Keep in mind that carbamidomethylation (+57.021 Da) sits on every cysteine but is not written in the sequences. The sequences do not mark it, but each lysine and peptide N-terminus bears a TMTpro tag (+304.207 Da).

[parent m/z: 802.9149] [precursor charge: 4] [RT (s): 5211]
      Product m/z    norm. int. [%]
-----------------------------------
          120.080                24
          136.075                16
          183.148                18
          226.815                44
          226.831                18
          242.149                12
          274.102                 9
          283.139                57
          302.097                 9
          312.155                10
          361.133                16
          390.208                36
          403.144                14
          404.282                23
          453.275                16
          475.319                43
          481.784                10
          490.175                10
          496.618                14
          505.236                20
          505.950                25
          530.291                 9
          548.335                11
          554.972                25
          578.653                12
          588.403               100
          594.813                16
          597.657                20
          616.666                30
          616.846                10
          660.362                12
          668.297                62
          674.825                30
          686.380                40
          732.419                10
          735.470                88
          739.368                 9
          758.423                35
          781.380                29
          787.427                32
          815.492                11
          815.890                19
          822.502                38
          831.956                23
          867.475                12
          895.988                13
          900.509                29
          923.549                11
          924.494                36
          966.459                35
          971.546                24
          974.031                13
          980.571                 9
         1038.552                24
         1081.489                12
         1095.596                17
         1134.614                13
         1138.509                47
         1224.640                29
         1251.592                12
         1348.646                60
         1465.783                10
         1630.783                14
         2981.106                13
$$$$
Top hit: VALFSTGDELQLPGQPLGDGQIYDTNR
Certainty: 0.99
Modified residues: only the fixed ones | Elemental formula: C135[13C]7H223N35[15N]2O47 | Calculated mass: 3207.6373 Da | Mass error: -2.1 ppm | Matched intensity: 58% | Backbone bonds with an ion: 20 of 26 | Observed mass: 3207.630 Da
Interpreted peaks:
120.08: Imm-F
136.08: Imm-Y
242.15: LQ internal
274.10: TGD internal
283.14: PGQ internal
302.10: GDE internal
361.13: STGD internal
390.21: y3
403.14: TGDE internal
404.28: b1
475.32: b2
505.24: y4
588.40: b3
668.30: y5
674.83: y12^2
735.47: b4
781.38: y6
815.89: y15^2
822.50: b5
923.55: b6
966.46: y8
980.57: b7
1081.49: y9
1095.60: b8
1138.51: y10
1224.64: b9
1251.59: y11
1348.65: y12
1465.78: b11
1630.78: y15

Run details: Proteolysis was carried out with trypsin. Instrument = Orbitrap Fusion Lumos.